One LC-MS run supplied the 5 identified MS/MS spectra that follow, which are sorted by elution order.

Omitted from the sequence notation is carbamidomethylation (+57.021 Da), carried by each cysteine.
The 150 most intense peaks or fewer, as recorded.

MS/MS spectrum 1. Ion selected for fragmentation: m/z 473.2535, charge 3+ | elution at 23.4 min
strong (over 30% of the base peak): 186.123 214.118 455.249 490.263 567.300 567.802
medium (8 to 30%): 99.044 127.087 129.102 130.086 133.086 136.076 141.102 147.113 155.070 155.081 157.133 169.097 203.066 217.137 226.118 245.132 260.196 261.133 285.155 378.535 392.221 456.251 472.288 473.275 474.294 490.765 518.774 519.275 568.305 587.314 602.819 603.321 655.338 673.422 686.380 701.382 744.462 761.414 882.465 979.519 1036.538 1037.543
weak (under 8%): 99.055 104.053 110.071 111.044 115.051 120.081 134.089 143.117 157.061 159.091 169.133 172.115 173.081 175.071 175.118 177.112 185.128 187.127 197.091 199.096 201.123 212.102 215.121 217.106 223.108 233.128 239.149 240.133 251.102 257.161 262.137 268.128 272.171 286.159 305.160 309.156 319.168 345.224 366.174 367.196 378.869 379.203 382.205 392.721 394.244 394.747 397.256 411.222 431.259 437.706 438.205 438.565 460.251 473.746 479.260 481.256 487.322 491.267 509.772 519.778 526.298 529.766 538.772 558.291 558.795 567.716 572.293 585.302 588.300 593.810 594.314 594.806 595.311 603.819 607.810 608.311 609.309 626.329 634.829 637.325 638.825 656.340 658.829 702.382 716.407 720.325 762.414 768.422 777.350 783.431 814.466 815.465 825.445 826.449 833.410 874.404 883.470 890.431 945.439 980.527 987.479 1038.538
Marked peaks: 147.113 y1 +K, 260.196 y2 +L, 397.256 y3 +H, 526.298 y4 +E, 655.338 y5 +E, 768.422 y6 +L, 825.445 y7 +G, 882.465 y8 +G, 979.519 y9 +P, 490.263 y9^2, 1036.538 y10 +G, 518.774 y10^2, 567.300 y11^2 +P, 378.535 y11^3, 602.819 y12^2 +A, 214.118 b2 +NV, 285.155 b3 +A, 382.205 b4 +P, 129.102 y1-H2O, 130.086 y1-NH3, 637.325 y5-H2O, 319.168 y5-H2O^2, 481.256 y9-H2O^2, 509.772 y10-H2O^2, 558.291 y11-H2O^2, 593.810 y12-H2O^2, 197.091 b2-NH3, 268.128 b3-NH3, 186.123 a2, 257.161 a3, 115.051 int(GG), 127.087 int(PG-CO), 141.102 int(AP-CO), 155.081 int(PG), 169.097 int(AP), 212.102 int(GPG), 226.118 int(APG), 309.156 int(PGPG), 366.174 int(PGPGG), 479.260 int(PGPGGL), 110.071 imm(H), 187.127 a2 isotope, 215.121 b2 isotope, 286.159 b3 isotope, 378.869 y11^3 isotope, 379.203 y11^3 2nd isotope, 490.765 y9^2 isotope, 491.267 y9^2 2nd isotope, 519.275 y10^2 isotope, 519.778 y10^2 2nd isotope, 567.802 y11^2 isotope, 568.305 y11^2 2nd isotope, 594.314 y12-H2O^2 isotope, 603.321 y12^2 isotope, 603.819 y12^2 2nd isotope, 656.340 y5 isotope, 826.449 y7 isotope, 883.470 y8 isotope, 980.527 y9 isotope, 1037.543 y10 isotope, 1038.538 y10 2nd isotope
Best candidate: NVAPGPGGLEEHLK [99%]
Calculated monoisotopic mass: 1416.7361 Da
Precursor mass error: +1.8 ppm
Share of listed intensity explained: 57%
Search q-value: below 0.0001
From protein: Coatomer subunit alpha (NEZAVI_LOCUS3146, A0A9P0H3A2)
Residues: 171-184

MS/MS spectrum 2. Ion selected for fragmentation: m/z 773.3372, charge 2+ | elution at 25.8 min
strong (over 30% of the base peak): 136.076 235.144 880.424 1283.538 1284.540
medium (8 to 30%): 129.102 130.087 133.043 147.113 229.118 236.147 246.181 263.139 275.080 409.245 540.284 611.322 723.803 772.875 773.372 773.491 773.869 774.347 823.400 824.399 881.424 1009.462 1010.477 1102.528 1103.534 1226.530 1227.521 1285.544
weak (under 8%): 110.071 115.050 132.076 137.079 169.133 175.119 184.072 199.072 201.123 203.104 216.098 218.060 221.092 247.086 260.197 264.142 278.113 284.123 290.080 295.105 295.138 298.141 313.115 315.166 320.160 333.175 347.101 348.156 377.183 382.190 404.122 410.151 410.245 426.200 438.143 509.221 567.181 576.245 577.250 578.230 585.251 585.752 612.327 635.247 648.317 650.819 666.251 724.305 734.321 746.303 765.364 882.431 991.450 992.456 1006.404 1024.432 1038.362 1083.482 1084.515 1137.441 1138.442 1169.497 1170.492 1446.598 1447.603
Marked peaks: 147.113 y1 +K, 246.181 y2 +V, 409.245 y3 +Y, 540.284 y4 +M, 611.322 y5 +A, 823.400 y7 +PD, 880.424 y8 +G, 1009.462 y9 +E, 1169.497 y10 +C, 585.251 y10^2, 1283.538 y12 +GG, 1446.598 y13 +Y, 723.803 y13^2, 263.139 b2 +VY, 320.160 b3 +G, 377.183 b4 +G, 666.251 b6 +CE, 1137.441 b11, 129.102 y1-H2O, 130.087 y1-NH3, 991.450 y9-H2O, 576.245 y10-H2O^2, 235.144 a2, 115.050 int(GG), 218.060 int(GC), 221.092 int(YG), 275.080 int(GGC), 278.113 int(YGG), 284.123 int(EGP), 290.080 int(CE), 347.101 int(GCE), 404.122 int(GGCE), 438.143 int(YGGC), 578.230 int(PDAMY), 133.043 imm(C(cam)), 136.076 imm(Y), 137.079 imm(Y) isotope, 236.147 a2 isotope, 264.142 b2 isotope, 410.245 y3 isotope, 585.752 y10^2 isotope, 612.327 y5 isotope, 724.305 y13^2 isotope, 824.399 y7 isotope, 881.424 y8 isotope, 882.431 y8 2nd isotope, 1138.442 b11 isotope, 1170.492 y10 isotope, 1284.540 y12 isotope, 1285.544 y12 2nd isotope, 1447.603 y13 isotope
Best candidate: VYGGCEGPDAMYVK [99%]
Calculated monoisotopic mass: 1544.6640 Da
Precursor mass error: -2.7 ppm
Share of listed intensity explained: 75%
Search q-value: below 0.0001
From protein: Elongin-C (NEZAVI_LOCUS10421, A0A9P0HG37)
Residues: 14-27

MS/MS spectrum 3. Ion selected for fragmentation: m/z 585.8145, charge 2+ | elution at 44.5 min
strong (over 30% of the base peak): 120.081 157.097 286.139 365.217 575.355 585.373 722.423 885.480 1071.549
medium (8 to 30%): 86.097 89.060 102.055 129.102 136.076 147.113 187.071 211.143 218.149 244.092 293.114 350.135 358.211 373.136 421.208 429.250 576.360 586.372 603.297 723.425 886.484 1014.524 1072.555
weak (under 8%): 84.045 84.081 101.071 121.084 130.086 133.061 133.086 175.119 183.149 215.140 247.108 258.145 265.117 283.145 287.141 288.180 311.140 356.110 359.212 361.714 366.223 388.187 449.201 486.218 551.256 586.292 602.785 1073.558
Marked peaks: 147.113 y1 +K, 218.149 y2 +A, 365.217 y3 +F, 575.355 y5 +PI, 288.180 y5^2, 722.423 y6 +F, 361.714 y6^2, 885.480 y7 +Y, 1014.524 y8 +E, 1071.549 y9 +G, 157.097 b2 +VG, 286.139 b3 +E, 449.201 b4 +Y, 130.086 y1-NH3, 129.102 a2, 258.145 a3, 421.208 a4, 183.149 int(PI-CO), 187.071 int(GE), 211.143 int(PI), 265.117 int(EY-CO), 283.145 int(YF-CO), 293.114 int(EY), 311.140 int(YF), 350.135 int(GEY), 358.211 int(FPI), 429.250 int(PIFA), 84.045 imm(E-H2O), 84.081 imm(K-NH3), 86.097 imm(L/I), 102.055 imm(E), 120.081 imm(F), 136.076 imm(Y), 121.084 imm(F) isotope, 287.141 b3 isotope, 359.212 int(FPI) isotope, 366.223 y3 isotope, 576.360 y5 isotope, 723.425 y6 isotope, 886.484 y7 isotope, 1072.555 y9 isotope, 1073.558 y9 2nd isotope
Best candidate: VGEYFPIFAK [99%]
Calculated monoisotopic mass: 1169.6121 Da
Precursor mass error: +2.0 ppm
Share of listed intensity explained: 80%
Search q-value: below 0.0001
From protein: Lipase maturation factor (NEZAVI_LOCUS13914, A0A9P0HPM0)
Residues: 568-577

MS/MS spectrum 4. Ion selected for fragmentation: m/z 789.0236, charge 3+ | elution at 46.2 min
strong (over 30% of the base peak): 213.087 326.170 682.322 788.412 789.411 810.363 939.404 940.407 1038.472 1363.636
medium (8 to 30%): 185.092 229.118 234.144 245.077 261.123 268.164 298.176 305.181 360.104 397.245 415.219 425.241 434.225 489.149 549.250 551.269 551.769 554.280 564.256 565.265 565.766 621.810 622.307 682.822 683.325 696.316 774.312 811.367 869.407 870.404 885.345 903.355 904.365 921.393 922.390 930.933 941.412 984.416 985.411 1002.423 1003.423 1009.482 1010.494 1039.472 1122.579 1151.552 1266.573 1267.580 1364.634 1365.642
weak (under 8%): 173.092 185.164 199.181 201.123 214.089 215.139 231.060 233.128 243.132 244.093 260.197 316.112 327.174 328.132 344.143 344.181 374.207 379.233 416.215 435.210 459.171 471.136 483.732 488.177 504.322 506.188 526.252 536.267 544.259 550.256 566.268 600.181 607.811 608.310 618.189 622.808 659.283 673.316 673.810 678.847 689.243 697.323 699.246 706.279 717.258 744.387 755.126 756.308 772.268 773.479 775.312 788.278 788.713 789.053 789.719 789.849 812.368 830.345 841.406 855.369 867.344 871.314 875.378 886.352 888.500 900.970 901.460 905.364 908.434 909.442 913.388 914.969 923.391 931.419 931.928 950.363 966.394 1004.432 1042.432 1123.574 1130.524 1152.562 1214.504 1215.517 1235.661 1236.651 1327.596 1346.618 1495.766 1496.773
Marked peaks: 234.144 y2 +SK, 305.181 y3 +A, 434.225 y4 +E, 549.250 y5 +D, 696.316 y6 +F, 810.363 y7 +N, 939.404 y8 +E, 1038.472 y9 +V, 1151.552 y10 +L, 1266.573 y11 +D, 1363.636 y12 +P, 682.322 y12^2, 173.092 b2 +AT, 415.219 b4 +IE, 544.259 b5 +E, 659.283 b6 +D, 774.312 b7 +D, 903.355 b8 +E, 1002.423 b9 +V, 1214.504 b11 +PD, 1327.596 b12 +L, 416.215 y4-H2O, 921.393 y8-H2O, 1346.618 y12-NH3, 673.316 y12-H2O^2, 268.164 b3-H2O, 526.252 b5-H2O, 756.308 b7-H2O, 885.345 b8-H2O, 984.416 b9-H2O, 185.092 int(PD-CO), 201.123 int(EV-CO), 213.087 int(PD), 215.139 int(TI), 229.118 int(EV), 231.060 int(DD), 243.132 int(IE), 244.093 int(EN), 245.077 int(ED), 316.112 int(DEA), 326.170 int(EVP), 344.143 int(DEV), 344.181 int(TIE), 360.104 int(EDD), 425.241 int(VPDL), 459.171 int(DDEV), 489.149 int(EEDD), 506.188 int(ENFD), 554.280 int(PDLVE), 214.089 int(PD) isotope, 327.174 int(EVP) isotope, 550.256 y5 isotope, 682.822 y12^2 isotope, 683.325 y12^2 2nd isotope, 697.323 y6 isotope, 775.312 b7 isotope, 811.367 y7 isotope, 812.368 y7 2nd isotope, 886.352 b8-H2O isotope, 904.365 b8 isotope, 905.364 b8 2nd isotope, 940.407 y8 isotope, 941.412 y8 2nd isotope, 985.411 b9-H2O isotope, 1003.423 b9 isotope, 1004.432 b9 2nd isotope, 1039.472 y9 isotope, 1152.562 y10 isotope, 1215.517 b11 isotope, 1267.580 y11 isotope, 1364.634 y12 isotope, 1365.642 y12 2nd isotope
Best candidate: ATIEEDDEVPDLVENFDEASK [99%]
Calculated monoisotopic mass: 2364.0493 Da
Precursor mass error: -0.1 ppm
Share of listed intensity explained: 67%
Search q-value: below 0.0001
From protein: Transcription factor BTF3 (NEZAVI_LOCUS12639, A0A9P0MUR0)
Residues: 128-148

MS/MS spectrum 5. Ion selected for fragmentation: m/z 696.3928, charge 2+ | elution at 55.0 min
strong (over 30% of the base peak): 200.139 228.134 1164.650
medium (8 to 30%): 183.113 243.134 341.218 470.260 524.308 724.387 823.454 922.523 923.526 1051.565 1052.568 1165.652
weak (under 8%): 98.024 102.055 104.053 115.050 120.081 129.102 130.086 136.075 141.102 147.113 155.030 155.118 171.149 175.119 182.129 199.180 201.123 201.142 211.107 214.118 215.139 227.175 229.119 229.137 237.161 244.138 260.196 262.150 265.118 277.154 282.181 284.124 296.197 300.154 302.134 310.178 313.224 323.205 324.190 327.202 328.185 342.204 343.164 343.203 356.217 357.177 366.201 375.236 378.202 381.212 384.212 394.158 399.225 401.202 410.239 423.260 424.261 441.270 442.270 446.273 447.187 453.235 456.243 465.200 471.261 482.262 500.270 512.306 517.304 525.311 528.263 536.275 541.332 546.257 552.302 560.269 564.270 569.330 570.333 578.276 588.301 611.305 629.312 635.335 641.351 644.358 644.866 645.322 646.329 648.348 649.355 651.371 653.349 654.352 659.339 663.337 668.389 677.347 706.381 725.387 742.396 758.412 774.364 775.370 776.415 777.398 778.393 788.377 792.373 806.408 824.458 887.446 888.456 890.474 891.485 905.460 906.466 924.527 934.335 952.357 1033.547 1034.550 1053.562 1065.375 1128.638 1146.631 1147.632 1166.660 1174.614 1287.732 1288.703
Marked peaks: 147.113 y1 +K, 260.196 y2 +I, 423.260 y3 +Y, 524.308 y4 +T, 653.349 y5 +E, 724.387 y6 +A, 823.454 y7 +V, 922.523 y8 +V, 1051.565 y9 +E, 1164.650 y10 +L, 228.134 b2 +NI, 341.218 b3 +L, 470.260 b4 +E, 569.330 b5 +V, 129.102 y1-H2O, 130.086 y1-NH3, 635.335 y5-H2O, 706.381 y6-H2O, 1033.547 y9-H2O, 1146.631 y10-H2O, 211.107 b2-NH3, 323.205 b3-H2O, 324.190 b3-NH3, 453.235 b4-NH3, 552.302 b5-NH3, 651.371 b6-NH3, 200.139 a2, 313.224 a3, 541.332 a5, 199.180 int(IL-CO), 201.123 int(EV-CO), 215.139 int(LE-CO), 227.175 int(IL), 229.119 int(EV), 243.134 int(LE), 265.118 int(TY), 277.154 int(YI), 284.124 int(AET-H2O), 300.154 int(VAE), 302.134 int(AET), 310.178 int(EVV-H2O), 328.185 int(EVV), 342.204 int(LEV), 356.217 int(ILE), 378.202 int(TYI), 394.158 int(ETY), 399.225 int(EVVA), 401.202 int(VAET), 441.270 int(LEVV), 465.200 int(AETY), 102.055 imm(E), 136.075 imm(Y), 201.142 a2 isotope, 229.137 b2 isotope, 244.138 int(LE) isotope, 424.261 y3 isotope, 442.270 int(LEVV) isotope, 471.261 b4 isotope, 525.311 y4 isotope, 570.333 b5 isotope, 654.352 y5 isotope, 725.387 y6 isotope, 824.458 y7 isotope, 923.526 y8 isotope, 924.527 y8 2nd isotope, 1034.550 y9-H2O isotope, 1052.568 y9 isotope, 1147.632 y10-H2O isotope, 1165.652 y10 isotope, 1166.660 y10 2nd isotope
Best candidate: NILEVVAETYIK [99%]
Calculated monoisotopic mass: 1390.7708 Da
Precursor mass error: +0.2 ppm
Share of listed intensity explained: 85%
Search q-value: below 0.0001
From protein: Neuropeptide (NEZAVI_LOCUS15864, A0A9P0HV58)
Residues: 226-237

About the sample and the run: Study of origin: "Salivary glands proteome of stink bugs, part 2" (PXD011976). Sample: Nezara viridula. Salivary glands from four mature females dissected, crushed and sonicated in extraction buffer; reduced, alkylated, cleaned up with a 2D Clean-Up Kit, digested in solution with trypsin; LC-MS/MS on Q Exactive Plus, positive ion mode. Sample conditions: material: salivary glands; sex and stage: mature female; extract: soluble protein extract, trypsin digest. Protein digestion was performed with trypsin. The peptides were measured on Q Exactive Plus.